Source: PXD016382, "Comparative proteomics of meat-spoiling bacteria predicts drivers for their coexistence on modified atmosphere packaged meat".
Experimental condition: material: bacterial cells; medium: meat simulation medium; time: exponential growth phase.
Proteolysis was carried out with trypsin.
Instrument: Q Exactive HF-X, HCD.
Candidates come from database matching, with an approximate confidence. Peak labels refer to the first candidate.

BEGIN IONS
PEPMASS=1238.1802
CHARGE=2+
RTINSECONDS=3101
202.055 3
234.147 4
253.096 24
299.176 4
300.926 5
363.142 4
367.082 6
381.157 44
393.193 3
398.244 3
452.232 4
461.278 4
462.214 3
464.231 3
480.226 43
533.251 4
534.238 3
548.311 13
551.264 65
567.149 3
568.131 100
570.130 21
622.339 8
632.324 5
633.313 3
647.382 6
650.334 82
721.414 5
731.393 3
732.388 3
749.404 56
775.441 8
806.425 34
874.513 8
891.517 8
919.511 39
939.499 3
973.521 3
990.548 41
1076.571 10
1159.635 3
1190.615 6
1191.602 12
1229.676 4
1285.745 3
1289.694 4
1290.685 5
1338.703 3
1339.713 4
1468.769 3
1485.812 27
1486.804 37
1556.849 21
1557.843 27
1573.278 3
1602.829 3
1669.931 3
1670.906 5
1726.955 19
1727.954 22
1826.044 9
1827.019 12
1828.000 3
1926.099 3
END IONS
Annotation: 234.147 is y2; 461.278 is y4; 548.311 is y5; 647.382 is y6; 775.441 is y7; 874.513 is y8; 1076.571 is y10; 1190.615 is y11; 1289.694 is y12; 1485.812 is y14; 1556.849 is y15; 1669.931 is y16; 1726.955 is y17; 253.096 is b2; 381.157 is b3; 480.226 is b4; 551.264 is b5; 650.334 is b6; 749.404 is b7; 806.425 is b8; 919.511 is b9; 990.548 is b10; 1285.745 is b13; 363.142 is b3-H2O; 462.214 is b4-H2O; 533.251 is b5-H2O; 534.238 is b5-NH3; 632.324 is b6-H2O; 633.313 is b6-NH3; 731.393 is b7-H2O; 973.521 is b10-NH3; 452.232 is a4; 622.339 is a6; 891.517 is a9; 1229.676 is p-NH3++; 299.176 is int. QVA; 398.244 is int. QVAV; 1486.804 is y14 13C; 1557.843 is y15 13C; 1727.954 is y17 13C
Leading candidate: DHQVAVVGIAPVVNSDVQVSNISK (confidence 0.99)
Calculated monoisotopic mass: 2474.3129 Da
Matched intensity: 76%
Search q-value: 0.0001
Precursor neutral mass: 2474.346 Da
Residues whose order the peaks leave open: D1-H2, P11-V12, S15-D16, N21-I22, S23-K24